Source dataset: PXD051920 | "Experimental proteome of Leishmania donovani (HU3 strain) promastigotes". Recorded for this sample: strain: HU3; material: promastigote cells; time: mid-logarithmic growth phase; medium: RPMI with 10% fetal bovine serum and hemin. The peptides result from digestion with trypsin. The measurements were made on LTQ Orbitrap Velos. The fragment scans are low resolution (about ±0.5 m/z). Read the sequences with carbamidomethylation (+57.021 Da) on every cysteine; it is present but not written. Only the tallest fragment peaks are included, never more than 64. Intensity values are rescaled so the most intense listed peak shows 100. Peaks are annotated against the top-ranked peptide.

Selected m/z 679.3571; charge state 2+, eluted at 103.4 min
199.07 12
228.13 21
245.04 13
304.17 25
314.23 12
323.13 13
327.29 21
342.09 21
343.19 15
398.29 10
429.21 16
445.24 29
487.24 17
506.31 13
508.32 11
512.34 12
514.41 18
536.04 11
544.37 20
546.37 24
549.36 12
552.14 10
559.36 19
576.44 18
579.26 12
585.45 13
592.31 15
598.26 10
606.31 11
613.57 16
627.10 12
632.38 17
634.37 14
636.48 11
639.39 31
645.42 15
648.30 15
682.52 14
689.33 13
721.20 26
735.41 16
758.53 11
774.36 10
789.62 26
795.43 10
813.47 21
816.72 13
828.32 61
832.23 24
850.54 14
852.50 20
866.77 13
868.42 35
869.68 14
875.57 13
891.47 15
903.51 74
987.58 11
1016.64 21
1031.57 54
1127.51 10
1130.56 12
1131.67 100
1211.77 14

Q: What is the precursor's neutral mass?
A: 1356.700 Da; that is (m/z − 1.00728) times 2.

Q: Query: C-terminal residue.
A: The residue is arginine (R).

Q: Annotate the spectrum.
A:
304.17 y2
546.37 y4
789.62 y6
903.51 y7
1016.64 y8
1131.67 y9
342.09 b3
795.43 b7-NH3
314.23 a3

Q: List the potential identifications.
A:
1. LIDLNNEEIER 0.99

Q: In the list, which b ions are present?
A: b3.

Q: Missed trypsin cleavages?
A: None were missed.

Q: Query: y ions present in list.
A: y2, y4, y6, y7, y8 and y9.